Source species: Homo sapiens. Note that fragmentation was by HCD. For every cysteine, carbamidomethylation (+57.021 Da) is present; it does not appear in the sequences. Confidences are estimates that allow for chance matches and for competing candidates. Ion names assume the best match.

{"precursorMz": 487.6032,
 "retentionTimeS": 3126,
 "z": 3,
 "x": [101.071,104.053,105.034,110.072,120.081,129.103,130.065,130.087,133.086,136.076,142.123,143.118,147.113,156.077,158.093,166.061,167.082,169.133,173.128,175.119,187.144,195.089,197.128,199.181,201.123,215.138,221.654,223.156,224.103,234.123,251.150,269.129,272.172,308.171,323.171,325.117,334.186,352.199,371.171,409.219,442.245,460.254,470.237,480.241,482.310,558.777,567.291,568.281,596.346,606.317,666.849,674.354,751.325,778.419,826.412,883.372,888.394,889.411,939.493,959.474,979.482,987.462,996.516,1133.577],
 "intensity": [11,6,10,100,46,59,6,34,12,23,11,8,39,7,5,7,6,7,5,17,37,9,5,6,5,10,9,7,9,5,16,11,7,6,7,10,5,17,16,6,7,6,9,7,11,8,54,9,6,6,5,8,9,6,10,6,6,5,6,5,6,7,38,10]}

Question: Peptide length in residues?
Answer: Peptide length = 13 residues.

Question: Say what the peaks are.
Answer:
  110.072 H immonium
  130.087 y1-NH3
  147.113 y1
  187.144 a2
  197.128 b2-H2O
  215.138 b2
  558.777 y10-NH3 2+
  567.291 y10 2+
  674.354 y12 2+
  826.412 y7
  939.493 y8
  979.482 y9-NH3
  996.516 y9
  1133.577 y10

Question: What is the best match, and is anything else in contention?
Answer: LTLHGLQNRSHGK (prob. 90%)

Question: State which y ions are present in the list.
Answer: y1, y7, y8, y9, y10 and y12.

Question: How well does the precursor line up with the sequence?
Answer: A theoretical m/z of 487.6075 puts the error at -8.9 ppm.

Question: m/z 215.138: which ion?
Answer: m/z 215.138 is assigned as b2, that is, the first 2 residues (LT), charge 1+.